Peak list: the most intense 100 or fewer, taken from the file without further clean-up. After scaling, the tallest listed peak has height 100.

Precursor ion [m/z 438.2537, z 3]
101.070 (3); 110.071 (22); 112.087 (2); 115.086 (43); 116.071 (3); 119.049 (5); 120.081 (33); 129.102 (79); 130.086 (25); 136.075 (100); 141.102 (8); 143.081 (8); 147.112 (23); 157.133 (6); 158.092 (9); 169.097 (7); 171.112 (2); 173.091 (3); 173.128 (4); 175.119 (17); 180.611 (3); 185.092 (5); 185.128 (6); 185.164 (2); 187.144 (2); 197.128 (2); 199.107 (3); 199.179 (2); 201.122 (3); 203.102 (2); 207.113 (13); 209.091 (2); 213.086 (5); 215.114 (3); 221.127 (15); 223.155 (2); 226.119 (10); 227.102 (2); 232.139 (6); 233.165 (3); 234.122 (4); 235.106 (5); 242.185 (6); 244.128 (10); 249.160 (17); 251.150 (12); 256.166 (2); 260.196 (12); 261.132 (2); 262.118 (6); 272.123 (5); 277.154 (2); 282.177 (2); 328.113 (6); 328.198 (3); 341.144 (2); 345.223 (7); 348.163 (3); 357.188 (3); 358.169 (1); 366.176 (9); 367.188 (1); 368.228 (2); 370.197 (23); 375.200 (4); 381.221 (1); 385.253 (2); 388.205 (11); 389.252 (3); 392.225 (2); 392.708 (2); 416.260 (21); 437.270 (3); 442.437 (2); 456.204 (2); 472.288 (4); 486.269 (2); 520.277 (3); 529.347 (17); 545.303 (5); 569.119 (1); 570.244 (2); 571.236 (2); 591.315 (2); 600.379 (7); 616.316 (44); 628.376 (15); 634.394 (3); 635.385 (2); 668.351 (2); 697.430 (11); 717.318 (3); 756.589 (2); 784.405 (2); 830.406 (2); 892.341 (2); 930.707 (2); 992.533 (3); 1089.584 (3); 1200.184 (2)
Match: HLHIDPAIALGR, 99%
Chemical formula: C59H97N19O15
Calculated monoisotopic mass: 1311.7412 Da
Share of listed intensity explained: 28%
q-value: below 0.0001
Protein: MazG family protein (HMPREF9195_01822, A0AA87NLI1)
Location: 247-258
Observed mass: 1311.739 Da
Annotated peaks:
- 110.071: imm. H
- 112.087: imm. R-NH3
- 158.092: y1-NH3
- 175.119: y1
- 215.114: y2-NH3
- 223.155: a2
- 232.139: y2
- 251.150: b2
- 256.166: internal AIA
- 282.177: internal PAI
- 328.198: y3-NH3
- 345.223: y3
- 357.188: b6 2+
- 366.176: internal HID
- 370.197: b3-H2O
- 388.205: b3
- 392.708: b7 2+
- 416.260: y4
- 529.347: y5
- 600.379: y6
- 616.316: b5
- 697.430: y7
- 784.405: b7

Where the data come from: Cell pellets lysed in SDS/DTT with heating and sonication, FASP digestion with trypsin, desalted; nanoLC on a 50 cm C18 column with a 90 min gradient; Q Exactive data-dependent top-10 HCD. Sample conditions: material: cell pellet. Proteins were cut into peptides with trypsin. Instrument = Q Exactive.